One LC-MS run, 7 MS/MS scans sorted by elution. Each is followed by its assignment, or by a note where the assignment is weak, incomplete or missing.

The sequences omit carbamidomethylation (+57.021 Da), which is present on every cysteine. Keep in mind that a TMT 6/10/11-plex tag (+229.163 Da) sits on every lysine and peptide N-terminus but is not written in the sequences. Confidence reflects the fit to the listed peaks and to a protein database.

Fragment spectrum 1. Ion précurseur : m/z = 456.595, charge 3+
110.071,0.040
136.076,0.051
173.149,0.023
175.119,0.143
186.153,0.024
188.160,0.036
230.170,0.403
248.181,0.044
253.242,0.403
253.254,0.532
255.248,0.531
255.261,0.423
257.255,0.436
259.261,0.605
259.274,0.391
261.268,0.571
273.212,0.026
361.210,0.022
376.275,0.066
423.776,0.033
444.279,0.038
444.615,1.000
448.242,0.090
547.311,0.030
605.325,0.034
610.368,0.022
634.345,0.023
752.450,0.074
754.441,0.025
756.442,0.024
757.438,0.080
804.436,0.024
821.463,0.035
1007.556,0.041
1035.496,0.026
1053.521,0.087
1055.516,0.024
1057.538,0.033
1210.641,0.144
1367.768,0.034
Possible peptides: {"MSVSSKDR": "90%"}
Peak labels: 175.119 y1, 230.170 tag ion, 361.210 b1, 448.242 b2, 547.311 b3, 634.345 b4, 804.436 y5-NH3, 821.463 y5, 1367.768 parent

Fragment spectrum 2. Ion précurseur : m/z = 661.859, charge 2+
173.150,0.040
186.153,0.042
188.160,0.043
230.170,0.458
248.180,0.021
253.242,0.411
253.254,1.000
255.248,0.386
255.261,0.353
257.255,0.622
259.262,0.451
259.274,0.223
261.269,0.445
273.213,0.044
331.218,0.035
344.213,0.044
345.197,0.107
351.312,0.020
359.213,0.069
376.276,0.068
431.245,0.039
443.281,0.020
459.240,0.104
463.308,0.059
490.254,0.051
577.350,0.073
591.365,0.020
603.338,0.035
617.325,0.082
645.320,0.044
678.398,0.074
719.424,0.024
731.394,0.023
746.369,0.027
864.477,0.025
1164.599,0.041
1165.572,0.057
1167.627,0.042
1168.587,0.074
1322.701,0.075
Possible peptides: {"DNWTGGSK": "90%"}
Peak labels: 230.170 tag ion, 345.197 b1, 376.276 y1, 431.245 a2, 459.240 b2, 463.308 y2, 577.350 y4, 617.325 a3, 645.320 b3, 678.398 y5, 746.369 b4, 864.477 y6, 1322.701 parent

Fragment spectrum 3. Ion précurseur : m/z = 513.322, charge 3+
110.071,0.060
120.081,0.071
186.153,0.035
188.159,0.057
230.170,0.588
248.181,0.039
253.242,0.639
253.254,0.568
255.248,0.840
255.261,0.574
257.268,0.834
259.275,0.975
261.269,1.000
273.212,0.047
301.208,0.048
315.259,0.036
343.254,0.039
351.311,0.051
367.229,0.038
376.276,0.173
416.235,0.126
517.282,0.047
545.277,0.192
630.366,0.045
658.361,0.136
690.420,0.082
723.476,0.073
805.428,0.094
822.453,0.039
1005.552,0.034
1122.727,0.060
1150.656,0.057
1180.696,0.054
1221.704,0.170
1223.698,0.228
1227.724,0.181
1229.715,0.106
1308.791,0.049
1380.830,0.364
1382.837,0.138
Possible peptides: {"ADEIFKK": "85%"}
Peak labels: 120.081 immonium F, 230.170 tag ion, 273.212 a1, 301.208 b1, 376.276 y1, 416.235 b2, 517.282 a3, 545.277 b3, 630.366 a4, 658.361 b4, 805.428 b5, 1122.727 y5

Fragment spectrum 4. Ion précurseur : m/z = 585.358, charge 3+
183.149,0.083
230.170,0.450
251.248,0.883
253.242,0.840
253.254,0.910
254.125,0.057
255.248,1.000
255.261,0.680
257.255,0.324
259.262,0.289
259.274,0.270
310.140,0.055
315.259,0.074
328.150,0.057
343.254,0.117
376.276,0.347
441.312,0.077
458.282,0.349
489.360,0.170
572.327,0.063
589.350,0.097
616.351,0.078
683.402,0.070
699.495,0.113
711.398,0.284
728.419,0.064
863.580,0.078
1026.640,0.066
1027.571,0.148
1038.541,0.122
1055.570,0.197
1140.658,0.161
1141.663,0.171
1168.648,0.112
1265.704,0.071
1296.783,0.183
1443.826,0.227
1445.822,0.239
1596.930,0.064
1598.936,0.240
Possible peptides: {"LDNRPTELPIK": "99%"}
Peak labels: 230.170 tag ion, 310.140 internal-PTE-H2O, 315.259 a1, 328.150 internal-PTE, 343.254 b1, 376.276 y1, 458.282 b2, 489.360 y2, 572.327 b3, 699.495 y4, 711.398 b4-NH3, 728.419 b4, 1026.640 y7, 1027.571 a7, 1038.541 b7-NH3, 1055.570 b7, 1140.658 a8, 1141.663 a8 13C, 1168.648 b8, 1265.704 b9, 1296.783 y9

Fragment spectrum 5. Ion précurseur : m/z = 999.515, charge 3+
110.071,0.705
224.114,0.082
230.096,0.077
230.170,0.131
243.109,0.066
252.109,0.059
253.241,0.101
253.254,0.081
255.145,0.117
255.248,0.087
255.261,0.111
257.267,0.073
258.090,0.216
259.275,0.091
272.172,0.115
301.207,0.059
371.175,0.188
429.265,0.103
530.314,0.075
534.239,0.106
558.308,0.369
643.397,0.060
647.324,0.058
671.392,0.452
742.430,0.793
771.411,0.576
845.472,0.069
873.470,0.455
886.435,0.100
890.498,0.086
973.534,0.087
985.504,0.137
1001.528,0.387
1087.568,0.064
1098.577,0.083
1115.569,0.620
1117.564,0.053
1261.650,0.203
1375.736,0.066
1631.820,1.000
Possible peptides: {"AQEIAMQNHLPCIYLVDSGGANLPR": "99%"}
Peak labels: 110.071 immonium H, 224.114 internal-NH-CO, 230.096 internal-PC-CO, 230.170 tag ion, 243.109 internal-QN, 252.109 internal-NH, 255.145 y2-NH3, 258.090 internal-PC, 272.172 y2, 301.207 b1, 371.175 internal-LPC, 429.265 b2, 530.314 a3, 534.239 internal-PCIY, 558.308 b3, 643.397 a4, 647.324 internal-PCIYL, 671.392 b4, 742.430 b5, 771.411 y8, 845.472 a6, 873.470 b6, 886.435 y9, 973.534 a7, 985.504 y10, 1001.528 b7, 1115.569 b8, 1261.650 y12, 1631.820 y15

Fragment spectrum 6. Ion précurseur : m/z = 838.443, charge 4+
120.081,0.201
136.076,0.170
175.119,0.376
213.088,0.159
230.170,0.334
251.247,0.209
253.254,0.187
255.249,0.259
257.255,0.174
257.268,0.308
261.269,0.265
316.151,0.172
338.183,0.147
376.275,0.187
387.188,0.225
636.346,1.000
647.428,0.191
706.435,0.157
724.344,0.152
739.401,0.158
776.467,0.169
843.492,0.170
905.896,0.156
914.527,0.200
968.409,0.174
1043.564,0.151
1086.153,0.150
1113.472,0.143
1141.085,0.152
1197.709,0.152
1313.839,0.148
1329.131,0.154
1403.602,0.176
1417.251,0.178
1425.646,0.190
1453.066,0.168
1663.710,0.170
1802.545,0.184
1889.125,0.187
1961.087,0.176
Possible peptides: {"YLSIHAEAPDFVDMSVTQEVLETGIK": "90%"}
Peak labels: 120.081 immonium F, 136.076 immonium Y, 230.170 tag ion, 376.275 y1, 647.428 y4, 706.435 b4, 776.467 y5, 843.492 b5, 914.527 b6, 1043.564 b7

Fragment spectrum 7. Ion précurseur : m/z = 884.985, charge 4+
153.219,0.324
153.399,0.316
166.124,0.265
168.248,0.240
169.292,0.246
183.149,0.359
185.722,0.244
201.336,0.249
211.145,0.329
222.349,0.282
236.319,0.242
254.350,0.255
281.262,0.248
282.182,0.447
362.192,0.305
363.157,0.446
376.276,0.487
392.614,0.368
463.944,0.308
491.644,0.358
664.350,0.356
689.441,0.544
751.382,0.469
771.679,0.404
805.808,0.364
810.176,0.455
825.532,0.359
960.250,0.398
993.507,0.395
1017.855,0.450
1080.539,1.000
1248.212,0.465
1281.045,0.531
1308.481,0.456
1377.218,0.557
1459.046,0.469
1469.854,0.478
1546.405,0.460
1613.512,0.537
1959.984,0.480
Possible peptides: {"SFAESLESIPLALAENSGQSPIYTLAEIK": "60%"}
Peak labels: 282.182 internal-PLA, 376.276 y1, 664.350 b4, 689.441 y4, 751.382 b5, 993.507 b7, 1080.539 b8

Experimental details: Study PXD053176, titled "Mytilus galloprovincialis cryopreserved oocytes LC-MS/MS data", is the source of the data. Species of origin: Mytilus galloprovincialis. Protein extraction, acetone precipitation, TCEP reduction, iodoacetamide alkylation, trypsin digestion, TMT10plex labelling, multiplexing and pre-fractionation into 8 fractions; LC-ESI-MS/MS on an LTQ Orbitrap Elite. Conditions of this sample: material: oocytes; multiplexed conditions: seawater control, DMSO 1.5 M, ethylene glycol 1.5 M, each cryoprotectant with flash freezing or monitored slow freezing; fraction: 5. For digestion, trypsin was used. MS instrument: LTQ Orbitrap Elite.